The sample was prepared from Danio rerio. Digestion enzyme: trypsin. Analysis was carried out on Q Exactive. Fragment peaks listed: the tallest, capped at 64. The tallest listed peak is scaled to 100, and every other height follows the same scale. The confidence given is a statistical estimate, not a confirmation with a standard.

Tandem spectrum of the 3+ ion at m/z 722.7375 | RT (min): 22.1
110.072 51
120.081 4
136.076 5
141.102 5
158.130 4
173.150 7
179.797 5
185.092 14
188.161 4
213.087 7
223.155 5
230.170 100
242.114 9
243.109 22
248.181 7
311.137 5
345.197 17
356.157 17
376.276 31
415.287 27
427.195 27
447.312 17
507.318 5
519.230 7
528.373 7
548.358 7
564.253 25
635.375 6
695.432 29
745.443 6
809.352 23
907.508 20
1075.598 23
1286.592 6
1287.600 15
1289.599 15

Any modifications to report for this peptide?
Yes, modified as follows: acetylation on the N-terminus, a TMT 6/10/11-plex tag on K9 and a TMT 6/10/11-plex tag on K17.

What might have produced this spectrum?
[+42.0106]-AAGNAHIGK[+229.1629]PAPDFTAK[+229.1629]
Confidence: secure

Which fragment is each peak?
110.072  imm. H
120.081  imm. F
185.092  b2+
213.087  int PD
230.170  intact tag
242.114  b3+
243.109  int AGN
356.157  b4+
376.276  y1+
415.287  int GK[+229.1629]
427.195  b5+
447.312  y2+
528.373  int IGK[+229.1629]
548.358  y3+
564.253  b6+
695.432  y4+
745.443  y10++
907.508  y6+
1075.598  y8+